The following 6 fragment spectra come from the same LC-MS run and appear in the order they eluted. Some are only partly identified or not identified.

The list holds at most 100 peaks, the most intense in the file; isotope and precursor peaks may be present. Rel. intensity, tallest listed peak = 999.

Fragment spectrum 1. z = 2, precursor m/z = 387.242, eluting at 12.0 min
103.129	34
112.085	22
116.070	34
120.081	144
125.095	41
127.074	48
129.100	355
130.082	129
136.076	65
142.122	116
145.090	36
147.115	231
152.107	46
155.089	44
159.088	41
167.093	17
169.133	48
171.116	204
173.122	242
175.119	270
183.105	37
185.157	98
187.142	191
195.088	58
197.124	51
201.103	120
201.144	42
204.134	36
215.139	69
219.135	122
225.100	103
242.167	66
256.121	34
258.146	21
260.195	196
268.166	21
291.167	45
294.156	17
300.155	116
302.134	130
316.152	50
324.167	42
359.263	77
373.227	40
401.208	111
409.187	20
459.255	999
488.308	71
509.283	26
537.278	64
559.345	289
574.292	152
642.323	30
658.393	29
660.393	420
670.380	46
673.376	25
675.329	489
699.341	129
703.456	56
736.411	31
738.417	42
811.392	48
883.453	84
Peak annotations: 147.115 y(1) +K; 260.195 y(2) +L; 359.263 y(3) +V; 488.308 y(4) +E; 559.345 y(5) +A; 660.393 y(6) +T; 215.139 b(2) +LT; 268.166 b(3)-H2O; 187.142 a(2); 300.155 int. AEV; 302.134 int. TAE
Proposed peptide: LTAEVLK, probability 95%
Modifications: none | Chemical formula: C35H64N8O11 | Monoisotopic mass: 772.4695 Da | Observed mass: 772.469 Da | Order taken from the database: none

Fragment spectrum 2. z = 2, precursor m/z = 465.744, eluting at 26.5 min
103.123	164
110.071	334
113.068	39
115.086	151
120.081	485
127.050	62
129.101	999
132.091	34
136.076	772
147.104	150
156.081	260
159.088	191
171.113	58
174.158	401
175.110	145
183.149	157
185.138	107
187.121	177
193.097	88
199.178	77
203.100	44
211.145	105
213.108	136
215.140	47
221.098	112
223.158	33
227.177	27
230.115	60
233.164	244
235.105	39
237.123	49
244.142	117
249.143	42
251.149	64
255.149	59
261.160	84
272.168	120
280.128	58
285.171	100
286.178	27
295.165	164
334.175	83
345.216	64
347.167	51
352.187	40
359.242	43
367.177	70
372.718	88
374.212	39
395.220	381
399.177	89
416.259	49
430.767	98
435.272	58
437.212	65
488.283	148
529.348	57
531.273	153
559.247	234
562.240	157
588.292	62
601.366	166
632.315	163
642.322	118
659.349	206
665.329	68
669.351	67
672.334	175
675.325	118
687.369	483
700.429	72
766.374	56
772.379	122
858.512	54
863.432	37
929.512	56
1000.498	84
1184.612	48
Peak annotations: no assignments
Proposed peptide: none found
Observed mass: 929.473 Da

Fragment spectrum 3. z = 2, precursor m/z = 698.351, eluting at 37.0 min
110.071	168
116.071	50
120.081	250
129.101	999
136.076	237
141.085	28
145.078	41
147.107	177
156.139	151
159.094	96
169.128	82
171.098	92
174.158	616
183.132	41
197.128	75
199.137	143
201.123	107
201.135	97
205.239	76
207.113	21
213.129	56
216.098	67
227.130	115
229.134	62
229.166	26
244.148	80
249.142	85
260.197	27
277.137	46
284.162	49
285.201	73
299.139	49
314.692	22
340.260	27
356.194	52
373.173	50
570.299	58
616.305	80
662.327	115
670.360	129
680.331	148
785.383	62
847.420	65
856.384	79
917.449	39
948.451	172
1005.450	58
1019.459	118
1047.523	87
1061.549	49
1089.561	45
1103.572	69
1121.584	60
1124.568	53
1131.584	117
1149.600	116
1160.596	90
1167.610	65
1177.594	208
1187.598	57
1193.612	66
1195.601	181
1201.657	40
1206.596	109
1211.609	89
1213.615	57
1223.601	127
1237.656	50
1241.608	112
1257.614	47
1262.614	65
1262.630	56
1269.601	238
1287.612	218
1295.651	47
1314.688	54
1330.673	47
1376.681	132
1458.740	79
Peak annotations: no assignments
Proposed peptide: unknown
Observed mass: 1394.687 Da

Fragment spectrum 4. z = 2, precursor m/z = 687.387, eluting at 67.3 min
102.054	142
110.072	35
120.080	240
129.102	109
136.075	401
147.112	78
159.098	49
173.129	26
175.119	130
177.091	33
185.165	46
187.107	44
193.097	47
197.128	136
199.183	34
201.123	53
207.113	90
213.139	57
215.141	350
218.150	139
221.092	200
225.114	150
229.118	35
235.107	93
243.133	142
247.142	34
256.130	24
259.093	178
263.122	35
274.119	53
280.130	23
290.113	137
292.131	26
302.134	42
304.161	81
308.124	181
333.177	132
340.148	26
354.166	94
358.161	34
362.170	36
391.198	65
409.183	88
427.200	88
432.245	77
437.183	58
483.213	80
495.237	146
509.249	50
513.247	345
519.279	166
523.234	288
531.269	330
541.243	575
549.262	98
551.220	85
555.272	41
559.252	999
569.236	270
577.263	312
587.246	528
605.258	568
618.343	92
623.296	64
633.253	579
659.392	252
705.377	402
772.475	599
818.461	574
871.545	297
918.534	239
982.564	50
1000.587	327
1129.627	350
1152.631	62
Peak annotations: no assignments
Proposed peptide: unassigned
Observed mass: 1372.759 Da

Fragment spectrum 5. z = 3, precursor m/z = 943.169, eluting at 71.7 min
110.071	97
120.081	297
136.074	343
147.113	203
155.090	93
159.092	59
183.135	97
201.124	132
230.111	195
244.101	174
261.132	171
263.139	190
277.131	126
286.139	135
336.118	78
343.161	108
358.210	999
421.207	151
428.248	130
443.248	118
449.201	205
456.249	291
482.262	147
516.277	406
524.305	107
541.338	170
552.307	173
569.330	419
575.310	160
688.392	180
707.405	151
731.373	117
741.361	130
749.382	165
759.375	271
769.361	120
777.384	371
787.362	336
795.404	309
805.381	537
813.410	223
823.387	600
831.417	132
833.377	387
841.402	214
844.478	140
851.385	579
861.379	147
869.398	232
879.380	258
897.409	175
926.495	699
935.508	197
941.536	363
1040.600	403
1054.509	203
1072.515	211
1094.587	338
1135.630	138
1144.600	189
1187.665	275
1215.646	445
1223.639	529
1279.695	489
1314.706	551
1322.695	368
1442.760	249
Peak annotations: no assignments
Proposed peptide: no peptide assigned
Observed mass: 2826.485 Da

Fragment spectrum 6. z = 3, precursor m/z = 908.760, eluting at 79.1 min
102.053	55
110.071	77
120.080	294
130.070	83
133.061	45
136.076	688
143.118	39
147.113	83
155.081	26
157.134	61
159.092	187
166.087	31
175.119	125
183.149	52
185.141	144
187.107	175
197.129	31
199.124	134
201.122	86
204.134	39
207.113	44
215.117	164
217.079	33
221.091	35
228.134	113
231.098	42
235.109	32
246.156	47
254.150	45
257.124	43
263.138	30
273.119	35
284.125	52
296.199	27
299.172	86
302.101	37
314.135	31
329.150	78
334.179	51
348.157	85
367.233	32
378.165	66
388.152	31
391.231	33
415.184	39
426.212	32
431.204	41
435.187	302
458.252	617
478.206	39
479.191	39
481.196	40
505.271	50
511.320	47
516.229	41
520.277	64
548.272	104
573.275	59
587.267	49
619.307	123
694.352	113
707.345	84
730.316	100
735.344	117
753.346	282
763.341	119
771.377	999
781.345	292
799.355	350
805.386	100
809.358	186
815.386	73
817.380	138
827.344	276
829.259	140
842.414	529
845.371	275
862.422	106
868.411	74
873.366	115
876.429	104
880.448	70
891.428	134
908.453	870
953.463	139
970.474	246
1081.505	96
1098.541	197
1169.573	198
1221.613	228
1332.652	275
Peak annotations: no assignments
Proposed peptide: not identified
Observed mass: 2723.258 Da
Some peaks fit a peptide that may have been co-isolated: DVYGIAWASNWQYAQQAPTDPWR (3+), giving 175.119 y(1); 378.165 b(3); 435.187 b(4); 458.252 y(3); 548.272 b(5); 573.275 y(4); 619.307 b(6); 771.377 y(6); 805.386 b(7); 842.414 y(7); 876.429 b(8); 970.474 y(8); 1169.573 y(10)

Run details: The proteins were cleaved with trypsin.